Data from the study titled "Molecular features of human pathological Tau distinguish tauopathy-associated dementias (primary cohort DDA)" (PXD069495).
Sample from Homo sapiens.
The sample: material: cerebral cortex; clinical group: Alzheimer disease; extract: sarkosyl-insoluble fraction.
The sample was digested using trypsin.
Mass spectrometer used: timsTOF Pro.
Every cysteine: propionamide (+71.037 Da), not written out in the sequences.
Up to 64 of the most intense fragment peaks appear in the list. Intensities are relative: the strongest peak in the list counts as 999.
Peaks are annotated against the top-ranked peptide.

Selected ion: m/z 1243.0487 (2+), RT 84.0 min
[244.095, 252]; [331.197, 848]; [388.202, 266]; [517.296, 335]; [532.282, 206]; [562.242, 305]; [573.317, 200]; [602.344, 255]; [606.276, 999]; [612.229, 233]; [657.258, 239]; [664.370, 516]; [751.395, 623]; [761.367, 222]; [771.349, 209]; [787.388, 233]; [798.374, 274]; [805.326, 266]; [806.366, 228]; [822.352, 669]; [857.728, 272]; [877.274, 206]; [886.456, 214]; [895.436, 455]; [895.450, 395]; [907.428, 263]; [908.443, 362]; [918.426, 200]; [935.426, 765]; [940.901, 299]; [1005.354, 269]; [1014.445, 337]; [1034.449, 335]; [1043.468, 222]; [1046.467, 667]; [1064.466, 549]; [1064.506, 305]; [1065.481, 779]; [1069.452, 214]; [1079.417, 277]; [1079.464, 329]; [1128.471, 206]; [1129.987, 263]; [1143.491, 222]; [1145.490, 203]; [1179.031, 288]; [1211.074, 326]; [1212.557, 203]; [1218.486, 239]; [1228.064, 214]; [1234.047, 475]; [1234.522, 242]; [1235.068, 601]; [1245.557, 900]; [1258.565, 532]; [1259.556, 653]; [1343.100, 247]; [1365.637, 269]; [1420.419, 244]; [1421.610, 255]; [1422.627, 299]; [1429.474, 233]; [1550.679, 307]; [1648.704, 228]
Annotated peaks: 331.20 y3 | 517.30 y5 | 606.28 b5 | 664.37 y6 | 751.40 y7 | 822.35 b7 | 895.45 y9 | 935.43 b8 | 1046.47 b9-18 | 1064.47 b9 | 1069.45 y19-18(2+) | 1234.05 p-18(2+) | 1234.52 p-17(2+) | 1258.57 y12 | 1421.61 y13 | 1550.68 y14
Match: DLTEFSELEYSEM[+15.9949]GSSFSVSPK
Assignment confidence: highly likely
Molecular formula: C108H161N23O42S
Calculated monoisotopic mass: 2484.0890 Da
Mass error: -2.5 ppm
Cleavages seen: 10 of 21
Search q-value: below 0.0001
Protein: Reticulon-4 (RTN4, Q9NQC3)
Taxon: Homo sapiens
Residues whose order the peaks leave open: D1-F5, S6-E7, S11-M13, G14-S15, S18-V19, S20-K22